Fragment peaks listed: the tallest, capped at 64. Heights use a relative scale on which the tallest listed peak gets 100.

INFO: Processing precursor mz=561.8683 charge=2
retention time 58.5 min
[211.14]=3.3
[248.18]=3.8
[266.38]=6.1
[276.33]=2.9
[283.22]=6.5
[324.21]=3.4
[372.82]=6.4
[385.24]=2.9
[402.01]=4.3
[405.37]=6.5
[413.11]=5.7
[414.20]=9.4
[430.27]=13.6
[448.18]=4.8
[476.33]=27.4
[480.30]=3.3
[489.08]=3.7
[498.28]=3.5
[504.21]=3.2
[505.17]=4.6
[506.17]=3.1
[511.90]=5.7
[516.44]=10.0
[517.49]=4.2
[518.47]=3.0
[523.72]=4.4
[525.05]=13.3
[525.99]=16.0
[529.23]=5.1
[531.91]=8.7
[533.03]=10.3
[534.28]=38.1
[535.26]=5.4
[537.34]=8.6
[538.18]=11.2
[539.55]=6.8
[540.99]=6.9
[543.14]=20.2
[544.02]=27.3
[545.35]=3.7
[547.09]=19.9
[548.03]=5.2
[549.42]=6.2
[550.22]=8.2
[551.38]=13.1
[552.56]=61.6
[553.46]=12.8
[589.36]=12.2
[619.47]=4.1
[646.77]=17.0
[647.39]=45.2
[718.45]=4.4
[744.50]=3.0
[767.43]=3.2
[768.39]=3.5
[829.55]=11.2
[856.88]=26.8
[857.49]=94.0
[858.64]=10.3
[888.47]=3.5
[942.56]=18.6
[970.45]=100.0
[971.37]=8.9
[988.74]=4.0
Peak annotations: [(476.33, "y4"), (589.36, "y5 +I"), (718.45, "y6 +E"), (276.33, "b2 +R[Label:13C(6)]L"), (405.37, "b3 +E"), (534.28, "b4 +E"), (647.39, "b5 +I"), (744.50, "b6 +P"), (857.49, "b7 +L"), (970.45, "b8 +I"), (829.55, "a7 or y7-H2O"), (942.56, "y8-H2O or a8"), (552.56, "prec-H2O^2+"), (535.26, "b4 13C"), (858.64, "b7 13C"), (971.37, "b8 13C")]
Potential peptides:
* R[Label:13C(6)]LEEIPLIK[Label:13C(6)]: 0.99
Modified residues: a heavy SILAC label on R1 and a heavy SILAC label on K9 | Mass error: +0.8 ppm | Share of listed intensity explained: 54% | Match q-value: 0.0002 | From protein: Eukaryotic translation initiation factor 3 subunit A (Eif3a, P23116) | Taxon: Mus musculus | Residues the ladder does not order: R1-L2

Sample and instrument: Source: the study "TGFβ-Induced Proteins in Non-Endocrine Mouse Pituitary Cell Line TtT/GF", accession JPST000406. Taxon: Mus musculus. Conditions of this sample: strain: TtT/GF; material: cultured cells; silac mix: vehicle (light) and TGFβ (heavy); fraction: fraction 11. Protease: trypsin. Which instrument? LTQ Orbitrap. The fragment scans are low resolution (about ±0.5 m/z).